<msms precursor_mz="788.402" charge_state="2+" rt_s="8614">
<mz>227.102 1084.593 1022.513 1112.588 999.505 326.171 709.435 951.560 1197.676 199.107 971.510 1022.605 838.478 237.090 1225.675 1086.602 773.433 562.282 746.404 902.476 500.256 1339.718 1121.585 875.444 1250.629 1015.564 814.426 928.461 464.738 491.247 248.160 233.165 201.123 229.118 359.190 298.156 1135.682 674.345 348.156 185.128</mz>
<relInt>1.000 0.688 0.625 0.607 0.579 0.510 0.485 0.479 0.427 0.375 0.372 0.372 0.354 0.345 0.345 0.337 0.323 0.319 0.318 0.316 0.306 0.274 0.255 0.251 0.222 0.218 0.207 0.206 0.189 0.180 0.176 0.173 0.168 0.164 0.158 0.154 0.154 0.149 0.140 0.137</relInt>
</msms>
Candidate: LDPEVFEAIANETK
Posterior probability: 99%
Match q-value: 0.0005
Protein: Serine hydroxymethyltransferase (glyA, Q8KC36)
Location: 9-22
Protein's organism: Chlorobaculum tepidum
Neutral mass: 1574.789 Da
Stretches of unproven order: L1-D2, A8-I9, N11-E12, T13-K14
Annotation:
201.123,a2
229.118,b2
248.160,y2
326.171,b3
348.156,int FEA
359.190,y3-H2O
491.247,y4
562.282,y5
674.345,y12++
746.404,y7
875.444,y8
1022.513,y9
1121.585,y10
1250.629,y11

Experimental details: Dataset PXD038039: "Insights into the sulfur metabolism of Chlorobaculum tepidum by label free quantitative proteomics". The biological material was derived from Chlorobaculum tepidum TLS. The sample: material: whole cell lysate; time: 40 hours post incubation. Digestion: trypsin. Fragmentation: HCD.